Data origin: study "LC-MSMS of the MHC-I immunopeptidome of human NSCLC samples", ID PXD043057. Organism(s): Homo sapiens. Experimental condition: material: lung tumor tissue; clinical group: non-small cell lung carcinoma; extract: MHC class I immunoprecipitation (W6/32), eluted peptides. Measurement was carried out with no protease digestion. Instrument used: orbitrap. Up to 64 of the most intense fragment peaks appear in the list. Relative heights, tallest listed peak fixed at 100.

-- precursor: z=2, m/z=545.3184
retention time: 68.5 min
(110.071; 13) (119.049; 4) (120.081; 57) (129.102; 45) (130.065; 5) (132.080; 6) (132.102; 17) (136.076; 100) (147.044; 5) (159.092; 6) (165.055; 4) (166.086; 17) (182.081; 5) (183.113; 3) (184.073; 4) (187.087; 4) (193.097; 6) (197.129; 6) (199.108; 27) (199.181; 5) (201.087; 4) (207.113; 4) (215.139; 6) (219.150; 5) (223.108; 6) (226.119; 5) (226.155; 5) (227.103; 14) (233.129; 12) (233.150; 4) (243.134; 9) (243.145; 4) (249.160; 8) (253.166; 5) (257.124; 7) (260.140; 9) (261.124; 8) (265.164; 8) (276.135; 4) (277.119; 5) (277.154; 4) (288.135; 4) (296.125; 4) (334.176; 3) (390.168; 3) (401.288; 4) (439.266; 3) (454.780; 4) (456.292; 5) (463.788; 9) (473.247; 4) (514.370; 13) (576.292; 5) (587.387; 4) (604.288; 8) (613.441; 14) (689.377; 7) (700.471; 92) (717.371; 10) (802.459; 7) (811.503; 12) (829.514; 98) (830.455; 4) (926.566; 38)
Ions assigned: y1 132.102, imm. Y 136.076, PE-CO internal 199.108, PE internal 227.103, a2 233.129, b2 261.124, b3 390.168, y3 401.288, y8-H2O 2+ 454.780, SVIR internal 456.292, y8 2+ 463.788, y4 514.370, y5 613.441, y6 700.471, y7-H2O 811.503, y7 829.514, y8 926.566
Best hit: YPESVIRLI
Reliability: firm
Also possible: n/a
Mods: none
Monoisotopic mass: 1088.6230 Da
Mass error: -0.7 ppm
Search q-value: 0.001
Neutral mass: 1088.622 Da